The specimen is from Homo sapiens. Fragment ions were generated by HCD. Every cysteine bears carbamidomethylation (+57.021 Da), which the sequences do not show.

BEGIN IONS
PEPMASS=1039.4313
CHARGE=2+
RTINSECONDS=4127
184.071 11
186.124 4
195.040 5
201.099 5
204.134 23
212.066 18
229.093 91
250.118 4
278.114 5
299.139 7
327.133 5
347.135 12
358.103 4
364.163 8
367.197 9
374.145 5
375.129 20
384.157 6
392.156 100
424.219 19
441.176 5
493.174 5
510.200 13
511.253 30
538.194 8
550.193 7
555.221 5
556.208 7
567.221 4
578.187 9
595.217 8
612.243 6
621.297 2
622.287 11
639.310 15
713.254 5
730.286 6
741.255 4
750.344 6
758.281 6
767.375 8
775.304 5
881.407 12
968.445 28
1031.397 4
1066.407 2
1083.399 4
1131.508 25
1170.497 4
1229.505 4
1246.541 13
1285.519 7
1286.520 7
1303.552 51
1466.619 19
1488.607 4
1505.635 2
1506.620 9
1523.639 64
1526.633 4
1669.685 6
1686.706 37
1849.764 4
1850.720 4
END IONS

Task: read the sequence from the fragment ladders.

Since the precursor at m/z 1039.4313 has charge 2+, its neutral mass is 2076.848 Da.

y ions read from the C-terminal end; the starting point is water plus a proton (19.018):
y2 204.134: +185.116 = a mass that would fit G + K
y3 367.197: +163.063 = Y
y4 424.219: +57.022 = G
y5 511.253: +87.034 = S
y6 639.310: +128.057 = Q
y7 767.375: +128.065 = Q
y8 881.407: +114.032 = N
y9 968.445: +87.038 = S
y10 1131.508: +163.063 = Y
y11 1246.541: +115.033 = D
y12 1303.552: +57.011 = G
y13 1466.619: +163.067 = Y
y14 1523.639: +57.020 = G
y15 1686.706: +163.067 = Y
y16 1849.764: +163.058 = Y
MH+ exceeds the last y ion by 228.09, corresponding to a mass that would fit D + L/I, or E + V, or M + P, or N + N

The b ions, taken from the N-terminus, build up from a proton (1.007):
b2 229.093: +228.086 = a mass that would fit M + P, or N + N
b3 392.156: +163.063 = Y
b4 555.221: +163.065 = Y
b5 612.243: +57.022 = G
b6 775.304: +163.061 = Y

Putting the steps together: [228.086 Da]YYGYGDYSNQQSGY[185.116 Da]. This is not a full sequence.

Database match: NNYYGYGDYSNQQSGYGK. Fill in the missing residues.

228.086 Da is NN, whose residues add up to 228.086.
185.116 Da is GK, whose residues add up to 185.116.
Its calculated mass is 2076.845 Da, and the precursor gives 2076.848.

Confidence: 0.99
Assigned peaks: y2-H2O = 186.124; a2 = 201.099; y2 = 204.134; b2-NH3 = 212.066; b2 = 229.093; internal-NY-CO = 250.118; internal-NY = 278.114; internal-YY-CO = 299.139; internal-YY = 327.133; a3 = 364.163; y3 = 367.197; b3-H2O = 374.145; b3-NH3 = 375.129; internal-YYG = 384.157; b3 = 392.156; y4 = 424.219; internal-NYY = 441.176; y5 = 511.253; b4-NH3 = 538.194; b4 = 555.221; b5-NH3 = 595.217; b5 = 612.243; y6-H2O = 621.297; y6-NH3 = 622.287; y6 = 639.310; y7-NH3 = 750.344; b6-NH3 = 758.281; y7 = 767.375; b6 = 775.304; y8 = 881.407; y9 = 968.445; y10 = 1131.508; y11-NH3 = 1229.505; y11 = 1246.541; y12-NH3 = 1286.520; y12 = 1303.552; y13 = 1466.619; y14-H2O = 1505.635; y14-NH3 = 1506.620; y14 = 1523.639; y15-NH3 = 1669.685; y15 = 1686.706; y16 = 1849.764